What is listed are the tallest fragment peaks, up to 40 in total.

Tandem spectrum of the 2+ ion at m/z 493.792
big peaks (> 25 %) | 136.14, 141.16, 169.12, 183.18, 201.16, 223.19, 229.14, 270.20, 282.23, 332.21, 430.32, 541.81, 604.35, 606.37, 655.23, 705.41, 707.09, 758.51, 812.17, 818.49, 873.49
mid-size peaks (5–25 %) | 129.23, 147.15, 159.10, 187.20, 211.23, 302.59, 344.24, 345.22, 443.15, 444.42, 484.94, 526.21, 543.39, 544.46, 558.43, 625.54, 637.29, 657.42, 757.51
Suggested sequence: (+26.02)-AALVNFIGR
Conf.: probable
Alternatives: none
Theoretical neutral mass: 985.5709 Da | Share of listed intensity explained: 35% | Source protein: Putative tail sheath protein (SPN3US_0256, G5DEZ9) | Residues whose order the peaks leave open: A1-A2, N5-F6, I7-R9
Matched peaks: 141.16 = a2, 169.12 = b2, 282.23 = b3, 345.22 = y3, 484.94 = p-H2O²⁺, 606.37 = y5, 705.41 = y6, 818.49 = y7

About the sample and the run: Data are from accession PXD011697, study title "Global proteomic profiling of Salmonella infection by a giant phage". The sample was obtained from Salmonella phage SPN3US. Enzyme used for proteolysis: trypsin. Which instrument? Orbitrap Fusion Lumos. The fragment scans are low resolution (about ±0.5 m/z).